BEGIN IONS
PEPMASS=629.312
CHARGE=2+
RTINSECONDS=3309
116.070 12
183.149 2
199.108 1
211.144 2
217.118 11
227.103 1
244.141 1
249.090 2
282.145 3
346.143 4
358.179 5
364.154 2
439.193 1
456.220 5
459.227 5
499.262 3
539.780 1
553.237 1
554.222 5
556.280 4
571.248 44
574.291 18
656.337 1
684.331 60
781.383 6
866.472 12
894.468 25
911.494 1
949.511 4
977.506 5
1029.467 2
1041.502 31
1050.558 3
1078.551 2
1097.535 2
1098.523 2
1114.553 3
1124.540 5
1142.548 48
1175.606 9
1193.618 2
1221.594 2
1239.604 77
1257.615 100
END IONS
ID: RSPDDIPLM[Oxidation]TP
Match probability: 0.99
PTMs: oxidation on M9
Elemental formula: C53H88N14O19S
Intensity explained: 79%
Bonds covered: 8 of 10
Observed mass: 1256.609 Da
Matched peaks:
  116.070 y(1)
  183.149 internal IP-CO
  199.108 y(2)-H2O
  211.144 internal IP
  217.118 y(2)
  244.141 b(2)
  249.090 internal M[Oxidation]T
  346.143 y(3)-H2O
  358.179 internal PLM[Oxidation]
  364.154 y(3)
  439.193 b(4)-NH3
  456.220 b(4)
  459.227 y(4)-H2O
  553.237 b(5)-H2O
  554.222 b(5)-NH3
  556.280 y(5)-H2O
  571.248 b(5)
  574.291 y(5)
  656.337 a(6)
  684.331 b(6)
  781.383 b(7)
  866.472 a(8)
  894.468 b(8)
  977.506 b(9)-CH4SO
  1041.502 b(9)
  1078.551 b(10)-CH4SO
  1114.553 a(10)
  1124.540 b(10)-H2O
  1142.548 b(10)
  1257.615 precursor

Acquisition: Organism: Homo sapiens. Conditions of this sample: run type: fraction series; strain: SK-N-MC expressing HLA-A*02:01; material: cells; health: Ewing sarcoma; treatment: untreated; extract: HLA class I peptides (bb7.2 immunoprecipitation); fraction: 3. Enzyme field: none; sample not digested. MS/MS acquired on Orbitrap Fusion.